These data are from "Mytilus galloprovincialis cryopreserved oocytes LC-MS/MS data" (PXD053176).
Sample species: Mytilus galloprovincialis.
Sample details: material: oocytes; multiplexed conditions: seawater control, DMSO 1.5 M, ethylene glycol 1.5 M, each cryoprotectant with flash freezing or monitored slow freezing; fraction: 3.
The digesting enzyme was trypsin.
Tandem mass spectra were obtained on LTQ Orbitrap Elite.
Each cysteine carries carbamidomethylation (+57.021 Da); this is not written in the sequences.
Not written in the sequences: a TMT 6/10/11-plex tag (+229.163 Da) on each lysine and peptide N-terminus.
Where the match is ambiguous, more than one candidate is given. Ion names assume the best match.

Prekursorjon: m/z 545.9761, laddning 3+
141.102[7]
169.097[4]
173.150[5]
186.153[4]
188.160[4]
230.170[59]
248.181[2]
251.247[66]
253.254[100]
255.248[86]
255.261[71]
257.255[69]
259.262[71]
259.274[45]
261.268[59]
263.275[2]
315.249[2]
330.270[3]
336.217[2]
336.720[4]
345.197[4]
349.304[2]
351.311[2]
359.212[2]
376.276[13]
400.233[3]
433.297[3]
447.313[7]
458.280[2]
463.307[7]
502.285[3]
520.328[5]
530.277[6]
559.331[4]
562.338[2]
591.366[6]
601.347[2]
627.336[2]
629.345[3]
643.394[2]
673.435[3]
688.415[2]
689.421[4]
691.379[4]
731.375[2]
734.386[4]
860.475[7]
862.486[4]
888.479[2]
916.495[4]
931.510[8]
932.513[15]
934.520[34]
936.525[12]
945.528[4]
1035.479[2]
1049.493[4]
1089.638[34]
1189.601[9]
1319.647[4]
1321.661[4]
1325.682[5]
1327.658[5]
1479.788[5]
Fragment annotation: 376.28 [y(1)], 447.31 [y(2)], 562.34 [y(3)], 691.38 [y(4)], 1049.49 [y(8)], 945.53 [b(5)], 1189.60 [b(7)], 230.17 [whole tag]
Proposed peptides:
#1 KGEGDEDAK: 90%
Modifications: only the fixed ones
Monoisotopic mass: 1634.9084 Da
Precursor error: -1.2 ppm
Intensity explained: 11%
From protein: Solute carrier family 39 (Zinc transporter), member 7 (MGAL_10B081194, A0A8B6DI22)
Precursor neutral mass: 1634.906 Da
Order not shown by the fragments: G2-D5